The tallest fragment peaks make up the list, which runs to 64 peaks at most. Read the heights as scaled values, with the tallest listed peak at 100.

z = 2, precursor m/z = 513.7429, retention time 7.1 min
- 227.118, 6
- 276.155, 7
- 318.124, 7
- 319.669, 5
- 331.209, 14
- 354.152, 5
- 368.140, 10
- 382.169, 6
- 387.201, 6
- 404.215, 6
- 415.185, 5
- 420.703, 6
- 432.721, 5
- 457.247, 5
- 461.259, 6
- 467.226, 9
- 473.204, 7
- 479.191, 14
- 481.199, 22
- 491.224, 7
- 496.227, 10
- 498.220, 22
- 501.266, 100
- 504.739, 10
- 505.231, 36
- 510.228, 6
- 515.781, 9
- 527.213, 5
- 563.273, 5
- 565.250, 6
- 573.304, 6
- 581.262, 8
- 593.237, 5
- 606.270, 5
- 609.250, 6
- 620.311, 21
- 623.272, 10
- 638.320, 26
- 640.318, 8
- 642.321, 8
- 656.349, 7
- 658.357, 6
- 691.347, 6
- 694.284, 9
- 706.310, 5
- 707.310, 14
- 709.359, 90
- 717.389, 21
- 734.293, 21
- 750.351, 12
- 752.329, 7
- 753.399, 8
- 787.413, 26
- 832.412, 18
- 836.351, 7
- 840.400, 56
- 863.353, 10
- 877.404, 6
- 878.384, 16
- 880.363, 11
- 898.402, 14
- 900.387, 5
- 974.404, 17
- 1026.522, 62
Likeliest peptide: WMAHPQEK, probability 0.99
Formula: C46H67N13O12S
Monoisotopic mass: 1025.4753 Da
Explained intensity: 46%
Backbone bonds with an ion: 7 of 7
Measured neutral mass: 1025.471 Da
Termini: one end was not made by the enzyme
Explained peaks:
- 227.118, 6 ?
- 276.155, 7 y(2)
- 318.124, 7 b(2)
- 319.669, 5 y(5) 2+
- 331.209, 14 ?
- 354.152, 5 ?
- 368.140, 10 ?
- 382.169, 6 ?
- 387.201, 6 ?
- 404.215, 6 y(3)
- 415.185, 5 ?
- 420.703, 6 y(7) 2+
- 432.721, 5 ?
- 457.247, 5 ?
- 461.259, 6 ?
- 467.226, 9 ?
- 473.204, 7 ?
- 479.191, 14 ?
- 481.199, 22 ?
- 491.224, 7 ?
- 496.227, 10 ?
- 498.220, 22 ?
- 501.266, 100 y(4)
- 504.739, 10 p-H2O 2+
- 505.231, 36 p-NH3 2+
- 510.228, 6 ?
- 515.781, 9 ?
- 527.213, 5 ?
- 563.273, 5 ?
- 565.250, 6 ?
- 573.304, 6 ?
- 581.262, 8 ?
- 593.237, 5 ?
- 606.270, 5 ?
- 609.250, 6 ?
- 620.311, 21 y(5)-H2O
- 623.272, 10 b(5)
- 638.320, 26 y(5)
- 640.318, 8 ?
- 642.321, 8 ?
- 656.349, 7 ?
- 658.357, 6 ?
- 691.347, 6 y(6)-H2O
- 694.284, 9 ?
- 706.310, 5 ?
- 707.310, 14 ?
- 709.359, 90 y(6)
- 717.389, 21 ?
- 734.293, 21 b(6)-NH3
- 750.351, 12 ?
- 752.329, 7 ?
- 753.399, 8 ?
- 787.413, 26 ?
- 832.412, 18 ?
- 836.351, 7 ?
- 840.400, 56 y(7)
- 863.353, 10 b(7)-NH3
- 877.404, 6 ?
- 878.384, 16 ?
- 880.363, 11 b(7)
- 898.402, 14 ?
- 900.387, 5 ?
- 974.404, 17 ?
- 1026.522, 62 ?

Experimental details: Digested with trypsin. Acquisition instrument: timsTOF Pro.